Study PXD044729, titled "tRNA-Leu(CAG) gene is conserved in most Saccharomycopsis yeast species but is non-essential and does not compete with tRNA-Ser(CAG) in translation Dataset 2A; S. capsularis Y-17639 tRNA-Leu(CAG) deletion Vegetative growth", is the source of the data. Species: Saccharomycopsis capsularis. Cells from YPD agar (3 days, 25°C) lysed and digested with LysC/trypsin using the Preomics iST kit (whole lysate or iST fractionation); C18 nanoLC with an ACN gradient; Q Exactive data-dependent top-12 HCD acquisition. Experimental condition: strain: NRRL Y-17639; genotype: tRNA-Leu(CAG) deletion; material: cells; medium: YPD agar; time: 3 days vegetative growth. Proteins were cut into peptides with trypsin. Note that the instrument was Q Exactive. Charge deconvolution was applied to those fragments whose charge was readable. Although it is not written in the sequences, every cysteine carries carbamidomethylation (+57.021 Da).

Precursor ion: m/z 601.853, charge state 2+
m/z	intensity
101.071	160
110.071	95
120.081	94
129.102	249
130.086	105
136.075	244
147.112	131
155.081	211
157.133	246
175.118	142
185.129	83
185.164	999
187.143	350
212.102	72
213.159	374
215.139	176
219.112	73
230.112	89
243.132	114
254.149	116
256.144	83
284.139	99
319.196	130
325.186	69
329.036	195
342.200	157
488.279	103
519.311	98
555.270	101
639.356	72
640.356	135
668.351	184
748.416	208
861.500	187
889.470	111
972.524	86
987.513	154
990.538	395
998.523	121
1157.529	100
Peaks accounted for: 147.112 (y1 +K) | 319.196 (y3 +TA) | 519.311 (y5 +SL) | 748.416 (y7 +TQ) | 861.500 (y8 +L) | 990.538 (y9 +E) | 213.159 (b2 +VI) | 342.200 (b3 +E) | 129.102 (y1-H2O) | 130.086 (y1-NH3) | 972.524 (y9-H2O) | 185.164 (a2) | 187.143 (int LT-CO) | 212.102 (int TQ-H2O) | 215.139 (int LT) | 230.112 (int TQ) | 243.132 (int IE) | 101.071 (Q immonium)
Proposed peptide: VIELTQSLTAK
Certainty: 99%
Could also be: none
Mods: none
Bonds covered: 6 of 10
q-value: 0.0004
Protein match: Myosin 2 (DASC09_027530, A0AAV5QMN5)
Location: 966-976
Neutral mass: 1201.691 Da
Stretches of unproven order: V1-I2, T5-Q6, S7-L8, T9-A10